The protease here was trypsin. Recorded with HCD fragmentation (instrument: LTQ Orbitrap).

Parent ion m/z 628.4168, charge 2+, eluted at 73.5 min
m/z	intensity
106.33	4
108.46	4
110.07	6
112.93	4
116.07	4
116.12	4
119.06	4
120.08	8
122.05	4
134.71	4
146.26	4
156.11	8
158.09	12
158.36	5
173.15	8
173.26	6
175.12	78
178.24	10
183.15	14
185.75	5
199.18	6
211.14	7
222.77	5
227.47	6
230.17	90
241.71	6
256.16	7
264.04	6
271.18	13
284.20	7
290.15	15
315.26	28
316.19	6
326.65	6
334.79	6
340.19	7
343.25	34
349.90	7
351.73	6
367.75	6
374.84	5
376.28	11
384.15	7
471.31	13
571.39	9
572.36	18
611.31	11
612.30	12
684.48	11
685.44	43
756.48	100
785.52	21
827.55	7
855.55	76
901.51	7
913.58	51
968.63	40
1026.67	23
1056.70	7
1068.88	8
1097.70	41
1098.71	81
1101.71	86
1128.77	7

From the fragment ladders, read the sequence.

Precursor at m/z 628.4168 and 2+, hence neutral mass 1254.819 Da.

We read the y series from the C-terminus, starting from water plus a proton (19.018):
y1 175.12: +156.10 = R
y(n) 571.39: +396.27 = unidentified residues
y(n) 684.48: +113.09 = L/I
y(n) 785.52: +101.04 = T
y(n) 913.58: +128.06 = Q
MH+ minus the last y ion: 342.25 = L/I with the terminal +229.16

b series, N-terminal end first, starting from the mass of a proton (1.007):
b1 343.25: +342.24 = L/I with the terminal +229.16
b2 471.31: +128.06 = Q
b3 572.36: +101.05 = T
b4 685.44: +113.08 = L/I
b5 756.48: +71.04 = A
b6 855.55: +99.07 = V
b7 968.63: +113.08 = L/I
The last b ion falls 269.19 short of MH+ minus water, which corresponds to perhaps L/I + R (order unknown)

b 968.63 plus y 175.12 differs from the neutral mass plus two protons by 113.08 = L/I

The peptide (tmt)-LQTLAVLLR is the match, with a theoretical mass of 1254.823 Da. The mass differences alone cannot distinguish L from I.

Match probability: 99%
Fragment assignments: y1-NH3 158.09, y1 175.12, tag ion 230.17, y2-NH3 271.18, int(LAV) 284.20, a1 315.26, b1 343.25, b2 471.31, y5 571.39, b3 572.36, y6 684.48, b4 685.44, b5 756.48, y7 785.52, a6 827.55, b6 855.55, y8 913.58, b7 968.63